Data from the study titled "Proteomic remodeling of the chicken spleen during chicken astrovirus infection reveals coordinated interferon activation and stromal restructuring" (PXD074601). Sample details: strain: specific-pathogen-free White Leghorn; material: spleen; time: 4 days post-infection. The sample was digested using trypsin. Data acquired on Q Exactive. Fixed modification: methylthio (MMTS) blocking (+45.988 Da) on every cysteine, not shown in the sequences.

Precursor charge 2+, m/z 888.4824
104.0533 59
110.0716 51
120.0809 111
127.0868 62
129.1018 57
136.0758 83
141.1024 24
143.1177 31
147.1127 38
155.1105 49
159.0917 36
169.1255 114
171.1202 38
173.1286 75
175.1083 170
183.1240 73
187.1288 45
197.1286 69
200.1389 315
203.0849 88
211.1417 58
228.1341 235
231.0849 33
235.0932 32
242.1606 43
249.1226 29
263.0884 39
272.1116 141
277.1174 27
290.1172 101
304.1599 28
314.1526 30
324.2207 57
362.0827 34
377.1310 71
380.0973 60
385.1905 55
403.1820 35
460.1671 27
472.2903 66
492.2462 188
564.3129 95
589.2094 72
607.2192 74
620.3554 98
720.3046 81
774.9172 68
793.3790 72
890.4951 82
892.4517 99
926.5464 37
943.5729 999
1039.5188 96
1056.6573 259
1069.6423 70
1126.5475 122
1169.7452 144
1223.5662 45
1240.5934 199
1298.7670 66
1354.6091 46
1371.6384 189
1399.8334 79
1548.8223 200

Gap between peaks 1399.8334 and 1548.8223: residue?
Spacing 148.9889 -> cysteine (C) with methylthio (MMTS) blocking, residue mass 148.9969.

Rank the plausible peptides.
NICTELLPLIKPYGR (0.99)

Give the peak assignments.
620.3554,y5
943.5729,y8
472.2903,y8^2
1056.6573,y9
1169.7452,y10
1399.8334,y12
1548.8223,y13
774.9172,y13^2
228.1341,b2
377.1310,b3
607.2192,b5
720.3046,b6
926.5464,y8-NH3
460.1671,b4-H2O
589.2094,b5-H2O
200.1389,a2
235.0932,int(IC-CO)
263.0884,int(IC)
362.0827,int(CTE-H2O)
380.0973,int(CTE)
136.0758,imm. Y
Likely co-fragmented peptide: AMSIMNSFVNDIFER, charge 2, m/z 887.42; its peaks: b2 203.0849, b3 290.1172, y2 304.1599, y4 564.3129, y6 793.3790, y7 892.4517, y8 1039.5188, y9 1126.5475, y10 1240.5934, y11 1371.6384